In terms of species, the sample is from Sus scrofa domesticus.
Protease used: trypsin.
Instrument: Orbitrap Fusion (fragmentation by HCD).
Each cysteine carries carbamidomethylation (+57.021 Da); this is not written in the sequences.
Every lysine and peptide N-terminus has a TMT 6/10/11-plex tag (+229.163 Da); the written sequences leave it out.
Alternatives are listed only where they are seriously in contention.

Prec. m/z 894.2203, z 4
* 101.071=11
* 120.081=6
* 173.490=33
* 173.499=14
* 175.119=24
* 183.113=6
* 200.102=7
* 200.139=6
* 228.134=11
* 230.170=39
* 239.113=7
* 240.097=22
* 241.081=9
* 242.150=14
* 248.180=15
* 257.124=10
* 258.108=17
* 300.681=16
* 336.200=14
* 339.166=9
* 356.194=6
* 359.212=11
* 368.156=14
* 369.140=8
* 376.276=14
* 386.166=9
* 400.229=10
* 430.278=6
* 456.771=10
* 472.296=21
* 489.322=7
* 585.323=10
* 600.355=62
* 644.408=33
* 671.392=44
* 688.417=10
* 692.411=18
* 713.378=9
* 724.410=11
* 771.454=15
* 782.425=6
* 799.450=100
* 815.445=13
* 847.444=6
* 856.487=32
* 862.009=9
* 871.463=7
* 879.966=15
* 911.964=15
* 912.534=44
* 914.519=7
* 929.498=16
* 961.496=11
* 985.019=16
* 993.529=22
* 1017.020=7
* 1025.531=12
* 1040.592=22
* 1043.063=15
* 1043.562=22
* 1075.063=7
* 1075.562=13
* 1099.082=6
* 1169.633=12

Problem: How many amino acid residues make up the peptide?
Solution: It has 27 residues.

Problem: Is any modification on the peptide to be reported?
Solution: Yes, this peptide has oxidation on M17.

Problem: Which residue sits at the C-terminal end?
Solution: Arginine, written R.

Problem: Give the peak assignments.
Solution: 175.119 (y1 +R) | 430.278 (y4 +AAL) | 644.408 (y6 +LT) | 856.487 (y8 +PD) | 724.410 (y11(2+) +M[+15.9949]SK) | 847.444 (y13(2+) +MD) | 911.964 (y14(2+) +E) | 961.496 (y15(2+) +V) | 1025.531 (y16(2+) +Q) | 1075.063 (y17(2+) +V) | 359.212 (b1 +E) | 472.296 (b2 +L) | 600.355 (b3 +Q) | 671.392 (b4 +A) | 799.450 (b5 +Q) | 912.534 (b6 +L) | 1040.592 (b7 +Q) | 1169.633 (b8 +E) | 692.411 (y11-CH4SO(2+)) | 815.445 (y13-CH4SO(2+)) | 879.966 (y14-CH4SO(2+)) | 929.498 (y15-CH4SO(2+)) | 993.529 (y16-CH4SO(2+)) | 1017.020 (y16-NH3(2+)) | 1043.063 (y17-CH4SO(2+)) | 782.425 (b5-NH3) | 771.454 (a5) | 200.102 (int. QA) | 200.139 (int. QV-CO) | 228.134 (int. QV) | 240.097 (int. QE-H2O) | 242.150 (int. LQ) | 257.124 (int. QQ) | 258.108 (int. QE) | 356.194 (int. QQV) | 368.156 (int. QEQ-H2O) | 386.166 (int. QEQ) | 101.071 (Q immonium) | 230.170 (intact tag) | 1043.562 (y17-CH4SO(2+) M+1) | 1075.562 (y17(2+) M+1)

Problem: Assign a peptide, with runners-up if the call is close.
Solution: ELQAQLQEQQVQVEMDM[+15.9949]SKPDLTAALR (good); ELQAQLQEQQVQVEM[+15.9949]DMSKPDLTAALR (speculative)

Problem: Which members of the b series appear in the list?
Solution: b1, b2, b3, b4, b5, b6, b7 and b8.

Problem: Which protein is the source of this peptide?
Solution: Desmin (DES, P02540), residues 250 to 276 (shared; other genes: 1).

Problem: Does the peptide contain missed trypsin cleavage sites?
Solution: Zero.

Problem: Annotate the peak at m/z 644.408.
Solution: m/z 644.408 = y6; the last 6 residues (LTAALR), charge 1+.